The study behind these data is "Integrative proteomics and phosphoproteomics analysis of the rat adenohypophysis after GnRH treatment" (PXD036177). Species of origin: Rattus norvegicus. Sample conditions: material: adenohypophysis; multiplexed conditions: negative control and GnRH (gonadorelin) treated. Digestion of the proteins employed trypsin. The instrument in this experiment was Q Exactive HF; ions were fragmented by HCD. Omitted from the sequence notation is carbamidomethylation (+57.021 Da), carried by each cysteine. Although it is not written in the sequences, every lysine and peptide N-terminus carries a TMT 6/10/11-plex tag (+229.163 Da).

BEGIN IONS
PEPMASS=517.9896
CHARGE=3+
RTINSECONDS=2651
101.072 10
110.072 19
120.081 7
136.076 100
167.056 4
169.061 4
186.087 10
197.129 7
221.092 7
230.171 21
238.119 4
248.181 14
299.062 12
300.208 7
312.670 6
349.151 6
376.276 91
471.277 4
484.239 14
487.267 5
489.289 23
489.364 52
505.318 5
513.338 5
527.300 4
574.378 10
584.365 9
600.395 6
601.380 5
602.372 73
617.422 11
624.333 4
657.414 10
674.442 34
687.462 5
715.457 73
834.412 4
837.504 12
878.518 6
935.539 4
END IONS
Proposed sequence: ASTLLYGQLK (0.99)
Modified residues: only the fixed ones | Formula: C66[13C]8H124N14[15N]2O19 | Calculated monoisotopic mass: 1550.9438 Da | Precursor mass error: +2.1 ppm | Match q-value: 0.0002 | Protein match: DnaJ homolog subfamily C member 10 (Dnajc10, Q498R3) | Position in protein: 493-502 | Species: Rattus norvegicus | Order taken from the database: A1-T3
Identified fragments:
mz,ion
376.28,y(1)
489.36,y(2)
617.42,y(3)
674.44,y(4)
837.50,y(5)
489.29,b(3)
602.37,b(4)
715.46,b(5)
878.52,b(6)
935.54,b(7)
600.40,y(3)-NH3
657.41,y(4)-NH3
471.28,b(3)-H2O
584.37,b(4)-H2O
574.38,a(4)
687.46,a(5)
186.09,internal GQ
221.09,internal YG
349.15,internal YGQ
101.07,imm(Q)
136.08,imm(Y)
230.17,tag ion